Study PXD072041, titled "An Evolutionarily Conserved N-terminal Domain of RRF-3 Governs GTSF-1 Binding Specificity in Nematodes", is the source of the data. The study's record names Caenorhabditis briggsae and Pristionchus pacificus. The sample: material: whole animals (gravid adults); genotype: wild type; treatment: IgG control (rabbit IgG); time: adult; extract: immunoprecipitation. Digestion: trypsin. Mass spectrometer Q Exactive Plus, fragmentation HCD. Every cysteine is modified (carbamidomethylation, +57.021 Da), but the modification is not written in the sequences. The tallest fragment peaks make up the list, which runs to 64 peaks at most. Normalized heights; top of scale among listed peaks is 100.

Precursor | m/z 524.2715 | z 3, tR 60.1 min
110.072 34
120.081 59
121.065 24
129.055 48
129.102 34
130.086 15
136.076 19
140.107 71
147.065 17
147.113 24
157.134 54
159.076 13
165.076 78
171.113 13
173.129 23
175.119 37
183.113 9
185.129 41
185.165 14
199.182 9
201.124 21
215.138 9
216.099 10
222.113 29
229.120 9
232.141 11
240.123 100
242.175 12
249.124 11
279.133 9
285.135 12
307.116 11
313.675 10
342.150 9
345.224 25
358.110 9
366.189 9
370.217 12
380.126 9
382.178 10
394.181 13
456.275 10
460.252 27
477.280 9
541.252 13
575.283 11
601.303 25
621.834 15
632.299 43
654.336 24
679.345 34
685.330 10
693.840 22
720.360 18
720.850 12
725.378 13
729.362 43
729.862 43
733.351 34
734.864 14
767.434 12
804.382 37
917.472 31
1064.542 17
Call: IAGQHFLATGN[+0.9840]DIGR [secure]
Modified residues: deamidation on N11
Elemental formula: C68H107N21O22
Monoisotopic mass: 1569.7900 Da
Precursor error: +1.7 ppm
Matched intensity: 53%
Cleavages seen: 13 of 14
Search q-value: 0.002
Organism: Pristionchus pacificus
Peak assignments: 175.119 y1; 232.141 y2; 345.224 y3; 460.252 y4; 575.283 y5; 632.299 y6; 733.351 y7; 804.382 y8; 917.472 y9; 1064.542 y10; 601.303 y11++; 693.840 y13++; 729.362 y14++; 185.129 b2; 654.336 b6; 767.434 b7; 222.113 y4-NH3++; 279.133 y5-H2O++; 394.181 y8-NH3++; 685.330 y13-NH3++; 720.360 y14-H2O++; 720.850 y14-NH3++; 157.134 a2; 159.076 int. TG; 171.113 int. IG; 201.124 int. DI-CO; 229.120 int. DI; 285.135 int. HF; 110.072 imm. H; 120.081 imm. F; 729.862 y14++ isotope